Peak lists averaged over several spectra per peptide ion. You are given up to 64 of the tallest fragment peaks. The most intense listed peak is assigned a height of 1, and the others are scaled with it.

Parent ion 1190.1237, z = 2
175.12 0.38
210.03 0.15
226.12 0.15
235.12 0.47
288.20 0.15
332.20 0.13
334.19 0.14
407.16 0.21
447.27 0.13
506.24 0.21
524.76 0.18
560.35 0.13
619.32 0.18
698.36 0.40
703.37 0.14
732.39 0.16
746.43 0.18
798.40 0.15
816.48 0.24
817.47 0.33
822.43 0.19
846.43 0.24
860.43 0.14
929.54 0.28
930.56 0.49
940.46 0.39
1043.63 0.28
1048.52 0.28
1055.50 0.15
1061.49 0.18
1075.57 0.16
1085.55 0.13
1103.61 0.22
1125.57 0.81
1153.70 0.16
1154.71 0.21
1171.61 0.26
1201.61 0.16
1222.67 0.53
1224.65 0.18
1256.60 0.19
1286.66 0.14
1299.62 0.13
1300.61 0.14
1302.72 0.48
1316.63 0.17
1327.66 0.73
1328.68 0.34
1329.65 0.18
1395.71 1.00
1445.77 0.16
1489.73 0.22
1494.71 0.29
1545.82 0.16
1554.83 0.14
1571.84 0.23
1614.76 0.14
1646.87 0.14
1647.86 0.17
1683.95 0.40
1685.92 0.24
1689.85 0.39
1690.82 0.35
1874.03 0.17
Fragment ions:
1445.77 → y13
1647.86 → y15 +TT
1874.03 → y17 +LL
407.16 → b4
506.24 → b5 +V
619.32 → b6 +L
732.39 → b7 +L
Peptide matches:
#1 GDPHVLLTTSAGNIELELDKQ[Deamidated]K (prob. 55%)
#2 GDPHVLLTTSAGN[Deamidated]IELELDKQK (prob. 5%)
#3 anything else (prob. 40%)
The peaks do not settle the modification site.

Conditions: The sample under study is from Escherichia coli. Fragmentation was done with HCD.